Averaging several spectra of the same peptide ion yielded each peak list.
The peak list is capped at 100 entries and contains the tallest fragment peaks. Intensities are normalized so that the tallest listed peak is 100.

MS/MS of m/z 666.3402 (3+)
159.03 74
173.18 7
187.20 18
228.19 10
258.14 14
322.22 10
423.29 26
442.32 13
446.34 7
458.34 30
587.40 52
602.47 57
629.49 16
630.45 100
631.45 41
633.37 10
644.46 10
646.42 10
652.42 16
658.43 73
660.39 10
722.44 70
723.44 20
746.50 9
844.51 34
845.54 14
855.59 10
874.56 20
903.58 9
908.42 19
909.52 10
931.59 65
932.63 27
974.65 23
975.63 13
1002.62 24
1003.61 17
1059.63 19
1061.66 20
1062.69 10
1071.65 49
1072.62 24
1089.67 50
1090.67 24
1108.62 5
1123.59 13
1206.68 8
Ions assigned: 322.22 -> y2 +M(ox)R | 423.29 -> y3 +T | 722.44 -> y6 +AEV | 908.42 -> y7 +W | 1123.59 -> y10 +GAS | 630.45 -> b5 | 874.56 -> b7 +PF | 931.59 -> b8 +G | 1002.62 -> b9 +A | 1089.67 -> b10 +S | 633.37 -> y5-H2O | 1071.65 -> b10-H2O | 629.49 -> b11-H2O 2+ | 602.47 -> a5 | 660.39 -> parent-H2O 3+ | 159.03 -> immonium W | 631.45 -> b5 M+1 | 723.44 -> y6 M+1 | 909.52 -> y7 M+1 | 932.63 -> b8 M+1 | 1003.61 -> b9 M+1 | 1072.62 -> b10-H2O M+1 | 1090.67 -> b10 M+1
First choice: RFINVPFGASWAEVTM(ox)R
Conf.: very strong, 99%
Modifications: oxidation on M16
Molecular formula: C91H137N25O24S
Intensity explained: 64%
Bonds covered: 8 of 16
Order not shown by the fragments: R1-V5, P6-F7, A12-V14, M16-R17

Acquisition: organism=Zea mays. The experiment used HCD for fragmentation. Low-resolution MS/MS; allow 0.5 m/z on fragment masses.